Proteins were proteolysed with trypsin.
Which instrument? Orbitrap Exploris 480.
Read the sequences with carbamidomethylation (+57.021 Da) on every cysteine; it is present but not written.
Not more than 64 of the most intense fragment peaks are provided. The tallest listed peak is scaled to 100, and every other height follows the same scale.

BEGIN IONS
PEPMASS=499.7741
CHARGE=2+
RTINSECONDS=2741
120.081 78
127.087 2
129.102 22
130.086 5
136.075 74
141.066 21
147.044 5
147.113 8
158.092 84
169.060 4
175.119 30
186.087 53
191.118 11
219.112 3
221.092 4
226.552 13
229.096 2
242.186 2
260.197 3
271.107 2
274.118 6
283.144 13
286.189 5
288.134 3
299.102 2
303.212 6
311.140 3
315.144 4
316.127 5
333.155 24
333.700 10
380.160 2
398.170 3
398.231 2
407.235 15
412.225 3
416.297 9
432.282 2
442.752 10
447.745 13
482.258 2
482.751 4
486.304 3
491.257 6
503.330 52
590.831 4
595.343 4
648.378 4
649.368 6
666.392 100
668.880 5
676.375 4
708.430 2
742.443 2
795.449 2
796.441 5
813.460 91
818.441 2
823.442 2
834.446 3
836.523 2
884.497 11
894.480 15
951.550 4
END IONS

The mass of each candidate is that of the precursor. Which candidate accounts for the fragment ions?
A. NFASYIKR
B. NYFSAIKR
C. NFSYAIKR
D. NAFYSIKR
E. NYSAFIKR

Choice D, NAFYSIKR. For the b and y ions, the match counts are 8 for A, 5 for B, 5 for C, 12 for D and 5 for E.

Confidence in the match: secure
Fragment matches: F immonium (120.081); Y immonium (136.075); a2+ (158.092); b2-NH3+ (169.060); y1+ (175.119); b2+ (186.087); internal AF-CO (191.118); internal AF (219.112); internal IK (242.186); internal FY-CO (283.144); y2-NH3+ (286.189); y2+ (303.212); internal FY (311.140); b3-H2O+ (315.144); b3-NH3+ (316.127); b3+ (333.155); y5++ (333.700); internal FYS-H2O (380.160); internal FYS (398.170); y6-H2O++ (398.231); y6++ (407.235); y3+ (416.297); y7++ (442.752); y4-NH3+ (486.304); precursor-NH3++ (491.257); y4+ (503.330); y5-H2O+ (648.378); y5-NH3+ (649.368); y5+ (666.392); y6-H2O+ (795.449); y6-NH3+ (796.441); y6+ (813.460); y7+ (884.497)